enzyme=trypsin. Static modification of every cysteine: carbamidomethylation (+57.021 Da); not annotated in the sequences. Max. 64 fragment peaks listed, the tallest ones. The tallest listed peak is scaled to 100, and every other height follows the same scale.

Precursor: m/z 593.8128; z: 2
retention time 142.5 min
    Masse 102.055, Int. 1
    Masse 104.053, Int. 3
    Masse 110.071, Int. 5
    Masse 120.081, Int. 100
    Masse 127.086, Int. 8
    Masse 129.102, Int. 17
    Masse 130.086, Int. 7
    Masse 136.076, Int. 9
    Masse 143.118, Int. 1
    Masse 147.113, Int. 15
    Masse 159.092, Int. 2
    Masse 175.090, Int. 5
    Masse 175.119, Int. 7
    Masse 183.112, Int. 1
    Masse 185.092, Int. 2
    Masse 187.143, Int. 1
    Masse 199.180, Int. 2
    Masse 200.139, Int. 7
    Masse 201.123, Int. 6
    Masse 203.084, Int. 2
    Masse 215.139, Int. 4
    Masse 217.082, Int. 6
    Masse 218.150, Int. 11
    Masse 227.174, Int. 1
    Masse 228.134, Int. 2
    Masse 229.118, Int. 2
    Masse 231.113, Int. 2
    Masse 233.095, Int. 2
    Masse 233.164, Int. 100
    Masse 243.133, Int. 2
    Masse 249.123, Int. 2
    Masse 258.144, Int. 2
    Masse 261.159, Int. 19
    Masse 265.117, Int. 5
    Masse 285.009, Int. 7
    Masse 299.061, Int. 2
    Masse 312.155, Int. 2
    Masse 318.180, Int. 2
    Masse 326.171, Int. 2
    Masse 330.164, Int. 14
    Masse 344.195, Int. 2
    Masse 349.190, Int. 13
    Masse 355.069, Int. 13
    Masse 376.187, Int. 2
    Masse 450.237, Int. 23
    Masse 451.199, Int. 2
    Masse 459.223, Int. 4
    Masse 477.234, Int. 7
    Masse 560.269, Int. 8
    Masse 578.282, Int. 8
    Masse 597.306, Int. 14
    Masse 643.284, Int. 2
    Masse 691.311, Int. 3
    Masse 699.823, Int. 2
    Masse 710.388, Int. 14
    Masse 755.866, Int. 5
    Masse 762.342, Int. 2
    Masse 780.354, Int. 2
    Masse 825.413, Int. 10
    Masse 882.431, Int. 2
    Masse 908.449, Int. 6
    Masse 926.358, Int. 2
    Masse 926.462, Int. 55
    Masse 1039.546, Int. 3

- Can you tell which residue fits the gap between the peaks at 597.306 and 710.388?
  A difference of 113.082 is observed; it matches leucine or isoleucine (L/I), residue mass 113.084.

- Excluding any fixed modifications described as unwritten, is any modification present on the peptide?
  No reportable modification.

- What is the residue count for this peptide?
  Residues: 10.

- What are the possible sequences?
  FITDLFTMAK, very high

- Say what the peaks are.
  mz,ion
104.053,Imm-M
120.081,Imm-F
129.102,y(1)-H2O
130.086,y(1)-NH3
147.113,y(1)
175.090,int. MA-CO
187.143,int. IT-CO
200.139,y(2)-H2O
201.123,y(2)-NH3
203.084,int. MA
215.139,int. IT
217.082,int. TD
218.150,y(2)
229.118,int. DL
231.113,int. FT-H2O
233.095,int. TM
233.164,a(2)
249.123,int. FT
261.159,b(2)
312.155,int. ITD-H2O
330.164,int. ITD
344.195,b(3)-H2O
349.190,y(3)
376.187,int. DLF
450.237,y(4)
451.199,int. FTMA
459.223,b(4)-H2O
477.234,b(4)
597.306,y(5)
710.388,y(6)
825.413,y(7)
908.449,y(8)-H2O
926.462,y(8)
1039.546,y(9)